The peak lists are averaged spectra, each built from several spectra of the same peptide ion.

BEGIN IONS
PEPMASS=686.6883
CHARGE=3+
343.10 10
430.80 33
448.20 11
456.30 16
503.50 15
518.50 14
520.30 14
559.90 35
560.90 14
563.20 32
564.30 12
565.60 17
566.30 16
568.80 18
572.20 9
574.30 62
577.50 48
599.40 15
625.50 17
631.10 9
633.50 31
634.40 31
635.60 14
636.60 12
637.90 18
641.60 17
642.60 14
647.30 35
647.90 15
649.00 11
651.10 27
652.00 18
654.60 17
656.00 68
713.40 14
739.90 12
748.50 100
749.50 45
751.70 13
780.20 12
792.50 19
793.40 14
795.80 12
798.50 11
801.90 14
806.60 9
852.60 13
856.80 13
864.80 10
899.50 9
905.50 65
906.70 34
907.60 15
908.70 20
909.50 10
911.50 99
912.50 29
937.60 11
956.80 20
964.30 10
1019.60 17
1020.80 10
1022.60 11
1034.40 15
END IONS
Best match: LEIAHDLINQYNADTTVK
Probability: 0.99
Theoretical neutral mass: 2057.0429 Da; Share of listed intensity explained: 47%; Source protein: Ankyrin repeat-containing protein P1E11.10 (SPCP1E11.10, Q9UU77); Order taken from the database: L1-E2, I3-L7, T15-V17
Ions assigned: 448.20 is y4, 456.30 is y8++, 520.30 is y9++, 563.20 is y5, 574.30 is b10++, 577.50 is y10++, 634.40 is y6, 635.60 is y6 iso1, 656.00 is b11++, 748.50 is y7 or b13++, 792.50 is b7, 905.50 is b8, 908.70 is y16++, 911.50 is y8, 912.50 is y8 iso1, 956.80 is b17++, 1019.60 is b9

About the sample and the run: Sample species: Schizosaccharomyces pombe. Fragmented using CID. Fragment m/z values are accurate only to about 0.5.